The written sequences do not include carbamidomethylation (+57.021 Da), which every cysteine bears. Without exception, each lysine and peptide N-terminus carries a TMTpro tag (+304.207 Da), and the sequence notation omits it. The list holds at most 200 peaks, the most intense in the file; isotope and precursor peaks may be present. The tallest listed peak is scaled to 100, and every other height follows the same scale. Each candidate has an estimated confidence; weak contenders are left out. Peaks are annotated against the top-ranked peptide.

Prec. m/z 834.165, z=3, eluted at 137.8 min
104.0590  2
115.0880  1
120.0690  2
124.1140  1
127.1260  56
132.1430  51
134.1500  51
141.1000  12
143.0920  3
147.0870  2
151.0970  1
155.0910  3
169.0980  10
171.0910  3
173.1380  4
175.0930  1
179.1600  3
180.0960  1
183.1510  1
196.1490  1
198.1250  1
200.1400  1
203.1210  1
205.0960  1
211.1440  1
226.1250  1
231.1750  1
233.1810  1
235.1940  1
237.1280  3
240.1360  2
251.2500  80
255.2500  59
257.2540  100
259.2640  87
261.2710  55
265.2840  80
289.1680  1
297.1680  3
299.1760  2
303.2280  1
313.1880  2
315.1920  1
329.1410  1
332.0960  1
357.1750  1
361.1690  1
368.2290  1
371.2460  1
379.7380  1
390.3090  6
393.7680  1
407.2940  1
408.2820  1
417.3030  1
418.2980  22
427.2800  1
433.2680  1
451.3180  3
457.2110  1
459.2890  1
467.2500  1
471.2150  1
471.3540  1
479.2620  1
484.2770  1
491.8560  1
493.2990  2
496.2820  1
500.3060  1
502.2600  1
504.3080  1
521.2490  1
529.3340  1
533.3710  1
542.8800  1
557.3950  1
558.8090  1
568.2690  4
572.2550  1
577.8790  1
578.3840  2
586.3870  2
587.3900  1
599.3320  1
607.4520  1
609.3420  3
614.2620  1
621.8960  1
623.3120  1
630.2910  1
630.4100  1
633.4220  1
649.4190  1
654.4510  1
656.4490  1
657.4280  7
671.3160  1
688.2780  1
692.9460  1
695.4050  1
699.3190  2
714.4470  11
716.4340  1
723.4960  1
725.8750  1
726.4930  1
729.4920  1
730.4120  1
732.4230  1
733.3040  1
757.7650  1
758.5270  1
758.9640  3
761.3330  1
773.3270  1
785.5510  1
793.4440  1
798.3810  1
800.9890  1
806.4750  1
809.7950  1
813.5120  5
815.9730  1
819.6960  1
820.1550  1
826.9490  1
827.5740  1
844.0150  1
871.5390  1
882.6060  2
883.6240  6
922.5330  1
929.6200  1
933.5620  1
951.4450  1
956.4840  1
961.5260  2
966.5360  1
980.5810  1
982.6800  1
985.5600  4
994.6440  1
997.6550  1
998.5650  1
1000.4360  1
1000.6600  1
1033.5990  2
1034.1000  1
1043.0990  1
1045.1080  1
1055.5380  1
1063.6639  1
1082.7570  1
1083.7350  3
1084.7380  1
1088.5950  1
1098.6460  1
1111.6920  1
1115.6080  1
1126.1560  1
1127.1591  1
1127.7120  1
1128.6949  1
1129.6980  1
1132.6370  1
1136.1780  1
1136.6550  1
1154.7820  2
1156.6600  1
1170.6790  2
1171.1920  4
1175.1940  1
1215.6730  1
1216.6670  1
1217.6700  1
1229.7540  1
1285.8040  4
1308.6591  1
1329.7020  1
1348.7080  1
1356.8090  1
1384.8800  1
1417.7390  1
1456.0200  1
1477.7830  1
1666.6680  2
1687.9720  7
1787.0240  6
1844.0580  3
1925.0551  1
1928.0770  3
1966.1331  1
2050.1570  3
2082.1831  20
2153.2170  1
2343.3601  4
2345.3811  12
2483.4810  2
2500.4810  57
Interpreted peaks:
* 451.3180 = y1+
* 883.6240 = y2+
* 982.6800 = y3+
* 1083.7350 = y4+
* 1154.7820 = y5+
* 1285.8040 = y6+
* 1384.8800 = y7+
* 692.9460 = y7++
* 815.9730 = y9++
* 1687.9720 = y10+
* 1787.0240 = y11+
* 1844.0580 = y12+
* 922.5330 = y12++
* 418.2980 = b1+
* 586.3870 = b3+
* 657.4280 = b4+
* 714.4470 = b5+
* 813.5120 = b6+
* 985.5600 = b8+
* 1215.6730 = b10+
* 1417.7390 = b12+
* 2050.1570 = b15+
* 533.3710 = y4-H2O++
* 390.3090 = a1+
* 2500.4810 = prec+
* 127.1260 = reporter ion
* 132.1430 = reporter ion
* 134.1500 = reporter ion
* 587.3900 = b3+ 13C
* 1084.7380 = y4+ 13C
* 1216.6670 = b10+ 13C
* 1217.6700 = b10+ 13C2
First choice: LPAAGVGDMVMATVKK (0.90)
Calculated monoisotopic mass: 2499.4739 Da
Explained intensity: 32%
Bond coverage: 14 of 15
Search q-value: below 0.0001
Precursor neutral mass: 2499.473 Da
Residues whose order the peaks leave open: P2-A3

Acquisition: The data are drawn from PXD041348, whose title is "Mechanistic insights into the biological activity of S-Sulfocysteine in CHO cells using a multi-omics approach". This one is from Cricetulus griseus. Recorded for this sample: run type: fraction series; strain: CHO-K1 GS; material: cells; extract: tryptic peptides, high pH reversed-phase fraction; fraction: fraction 4. The proteins were cleaved with trypsin. Analysis was carried out on timsTOF Pro.